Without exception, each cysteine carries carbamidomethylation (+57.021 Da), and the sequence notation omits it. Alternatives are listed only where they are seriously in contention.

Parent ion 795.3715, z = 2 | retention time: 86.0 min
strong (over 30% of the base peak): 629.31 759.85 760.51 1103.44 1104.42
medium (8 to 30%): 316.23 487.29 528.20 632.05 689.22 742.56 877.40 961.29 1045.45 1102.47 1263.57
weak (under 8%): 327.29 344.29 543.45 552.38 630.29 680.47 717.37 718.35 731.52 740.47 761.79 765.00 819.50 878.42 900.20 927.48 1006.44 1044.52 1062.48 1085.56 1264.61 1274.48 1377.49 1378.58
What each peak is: 316.23 y2 | 528.20 y4 | 629.31 y5 | 877.40 y7 | 1006.44 y8 | 1103.44 y9 | 552.38 y9^2+ | 1263.57 y10 | 632.05 y10^2+ | 1377.49 y11 | 689.22 y11^2+ | 327.29 b3 | 487.29 b4 | 961.29 b8 | 1062.48 b9 | 1274.48 b11 | 1085.56 y9-18 | 1044.52 b9-18 | 1045.45 b9-17 | 630.29 y5 M+1 | 878.42 y7 M+1 | 1104.42 y9 M+1 | 1264.61 y10 M+1 | 1378.58 y11 M+1
Leading candidate: LVNCPETFTPDMR[Label:13C(6)15N(4)] [99%]
Modifications: a heavy SILAC label on R13
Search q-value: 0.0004
Protein match: Pyruvate dehydrogenase phosphatase regulatory subunit, mitochondrial (PDPR, Q8NCN5)
Position in protein: 354-366
Organism: Homo sapiens
Measured neutral mass: 1588.728 Da

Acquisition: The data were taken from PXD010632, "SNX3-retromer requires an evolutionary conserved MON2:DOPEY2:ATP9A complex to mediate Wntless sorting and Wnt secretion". Source organism: Homo sapiens. The study identifies interaction partners of the retromer-associated sorting nexin SNX3 in human cells to understand how SNX3-retromer sorts the Wnt chaperone Wntless. GFP, GFP-SNX3 and GFP-SNX12 expressing RPE-1 cells were SILAC-labelled, immunoisolated with GFP traps, pooled and analysed together in one multiplexed LC-MS/MS dataset. Conditions of this sample: strain: RPE-1; material: cell lysate; extract: GFP nanotrap immunoprecipitation; silac channels: GFP (light), GFP-SNX3 (medium), GFP-SNX12 (heavy). Protein digestion was performed with trypsin. MS instrument: LTQ Orbitrap Velos | fragmentation: CID. Fragments were measured at unit resolution, so match them within 0.5 m/z.